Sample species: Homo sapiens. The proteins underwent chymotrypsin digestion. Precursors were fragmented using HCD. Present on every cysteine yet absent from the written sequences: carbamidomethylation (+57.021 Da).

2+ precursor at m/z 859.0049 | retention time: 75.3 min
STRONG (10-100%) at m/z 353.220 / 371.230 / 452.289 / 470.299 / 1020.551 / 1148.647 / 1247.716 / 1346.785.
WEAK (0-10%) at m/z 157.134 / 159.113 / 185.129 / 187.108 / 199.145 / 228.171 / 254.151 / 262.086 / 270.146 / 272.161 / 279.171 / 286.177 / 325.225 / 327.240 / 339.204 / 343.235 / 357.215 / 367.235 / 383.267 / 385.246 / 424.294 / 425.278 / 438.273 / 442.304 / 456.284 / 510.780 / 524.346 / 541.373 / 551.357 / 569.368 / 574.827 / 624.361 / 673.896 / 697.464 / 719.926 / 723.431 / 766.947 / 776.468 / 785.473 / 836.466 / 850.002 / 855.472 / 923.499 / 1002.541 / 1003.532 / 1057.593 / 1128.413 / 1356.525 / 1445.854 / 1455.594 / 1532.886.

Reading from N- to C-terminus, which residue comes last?
Phenylalanine (F).

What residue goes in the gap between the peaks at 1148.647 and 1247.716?
That is a gap of 99.069, so it matches valine (V) (residue mass 99.068).

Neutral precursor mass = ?
In daltons, 1715.995, from (m/z − 1.00728) × 2.

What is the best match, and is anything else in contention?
{"AISVVVKPSSTRGGVLF": "99%"}

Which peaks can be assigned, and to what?
157.134 → a2
159.113 → int SV-CO
185.129 → b2
187.108 → int SV
199.145 → int VV
228.171 → int VK
254.151 → b3-H2O
272.161 → b3
279.171 → y2
286.177 → int SVV
325.225 → int VKP
327.240 → int VVK
343.235 → a4
353.220 → b4-H2O
371.230 → b4
385.246 → int SVVV
424.294 → int VVKP
442.304 → a5
452.289 → b5-H2O
470.299 → b5
510.780 → y10^2
541.373 → a6
551.357 → b6-H2O
569.368 → b6
574.827 → y11^2
624.361 → y12^2
673.896 → y13^2
697.464 → b7
719.926 → b15^2
723.431 → y14^2
766.947 → y15^2
776.468 → b16^2
836.466 → y8
850.002 → p-H2O^2
923.499 → y9
1002.541 → y10-H2O
1003.532 → y10-NH3
1020.551 → y10
1148.647 → y11
1247.716 → y12
1346.785 → y13
1445.854 → y14
1532.886 → y15

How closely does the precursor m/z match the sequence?
Compared with the calculated m/z (859.0040), the error amounts to +1.1 ppm.

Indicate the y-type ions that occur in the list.
y2, y8, y9, y10, y11, y12, y13, y14 and y15.

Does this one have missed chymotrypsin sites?
1, located after L16.

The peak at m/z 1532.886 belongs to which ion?
The peak at m/z 1532.886 comes from y15, that is, the last 15 residues (SVVVKPSSTRGGVLF), charge 1+.